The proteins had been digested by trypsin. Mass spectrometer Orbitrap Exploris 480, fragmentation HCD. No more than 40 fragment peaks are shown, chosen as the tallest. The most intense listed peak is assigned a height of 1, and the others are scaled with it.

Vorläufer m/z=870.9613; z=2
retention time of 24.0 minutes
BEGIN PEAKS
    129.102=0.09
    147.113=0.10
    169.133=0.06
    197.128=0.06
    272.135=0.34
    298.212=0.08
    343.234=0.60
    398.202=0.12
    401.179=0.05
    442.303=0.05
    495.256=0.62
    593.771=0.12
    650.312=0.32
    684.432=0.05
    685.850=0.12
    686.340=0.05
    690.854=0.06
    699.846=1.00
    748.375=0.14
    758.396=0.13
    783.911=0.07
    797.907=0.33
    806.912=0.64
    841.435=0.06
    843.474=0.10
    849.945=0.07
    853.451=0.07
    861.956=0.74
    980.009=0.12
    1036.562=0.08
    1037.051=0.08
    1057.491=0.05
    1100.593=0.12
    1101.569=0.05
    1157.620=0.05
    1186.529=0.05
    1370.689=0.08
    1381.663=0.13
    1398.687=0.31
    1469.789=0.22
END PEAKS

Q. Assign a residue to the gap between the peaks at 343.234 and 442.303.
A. Observed 99.069, residue mass 99.068, matched to valine (V).

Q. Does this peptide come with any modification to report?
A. No, there is none to report.

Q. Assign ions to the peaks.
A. 147.113 [y1] | 343.234 [y3] | 442.303 [y4] | 684.432 [y6] | 1469.789 [y12] | 272.135 [b2] | 401.179 [b3] | 1057.491 [b8] | 1186.529 [b9] | 593.771 [b9^2] | 650.312 [b10^2] | 1398.687 [b11] | 699.846 [b11^2] | 748.375 [b12^2] | 797.907 [b13^2] | 129.102 [y1-18] | 783.911 [y13-18^2] | 1381.663 [b11-17] | 1370.689 [a11] | 861.956 [precursor-18^2] | 169.133 [int VP-28] | 197.128 [int VP]

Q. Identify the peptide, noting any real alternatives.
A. RDERELEEELVPVK
P(correct): 99%
Could also be: none

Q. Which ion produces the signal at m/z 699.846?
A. The peak at m/z 699.846 belongs to b11^2, i.e. the first 11 residues (RDERELEEELV), charge 2+.